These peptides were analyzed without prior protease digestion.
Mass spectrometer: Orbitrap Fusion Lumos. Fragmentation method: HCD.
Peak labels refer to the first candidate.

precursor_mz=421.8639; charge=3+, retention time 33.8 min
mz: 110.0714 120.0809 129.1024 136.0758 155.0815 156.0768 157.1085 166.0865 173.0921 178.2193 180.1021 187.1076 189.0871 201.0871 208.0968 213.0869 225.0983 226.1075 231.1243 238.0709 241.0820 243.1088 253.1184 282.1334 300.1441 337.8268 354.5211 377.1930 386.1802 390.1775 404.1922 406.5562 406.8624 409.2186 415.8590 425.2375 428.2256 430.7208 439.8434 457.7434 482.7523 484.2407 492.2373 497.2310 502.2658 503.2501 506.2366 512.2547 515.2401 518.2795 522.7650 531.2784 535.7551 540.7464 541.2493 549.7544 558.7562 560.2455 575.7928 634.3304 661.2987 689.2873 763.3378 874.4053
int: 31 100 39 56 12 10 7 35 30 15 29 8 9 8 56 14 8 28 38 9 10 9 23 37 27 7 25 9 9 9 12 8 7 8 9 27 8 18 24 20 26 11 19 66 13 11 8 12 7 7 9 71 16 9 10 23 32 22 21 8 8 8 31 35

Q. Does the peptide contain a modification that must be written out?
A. Yes, it carries cyclisation to pyroglutamate on the N-terminus.

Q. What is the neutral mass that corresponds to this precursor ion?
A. 1262.570 Da, i.e. (m/z − 1.00728) × 3.

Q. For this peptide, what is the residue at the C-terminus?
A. Phenylalanine, symbol F.

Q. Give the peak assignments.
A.
y1 +F: 166.0865
y2 +S: 253.1184
y3 +H: 390.1775
y7++: 430.7208
y8++ +Y: 512.2547
b2 +[-17.0265]-QE: 241.0820
b4 +YR: 560.2455
b5 +E: 689.2873
b7 +GK: 874.4053
b8++ +H: 506.2366
b9++ +S: 549.7544
y8-H2O++: 503.2501
b8-H2O++: 497.2310
b9-H2O++: 540.7464
a2: 213.0869
a5: 661.2987
prec-H2O+++: 415.8590
H immonium: 110.0714
F immonium: 120.0809
Y immonium: 136.0758
b9-H2O++ iso1: 541.2493

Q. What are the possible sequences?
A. [-17.0265]-QEYREGKHSF
Estimated confidence: secure
Lower-ranked matches: -

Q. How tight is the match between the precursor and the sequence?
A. The calculated value is m/z 421.8633, and the resulting error is +1.5 ppm.

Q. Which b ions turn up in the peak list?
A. b2, b4, b5, b7, b8 and b9.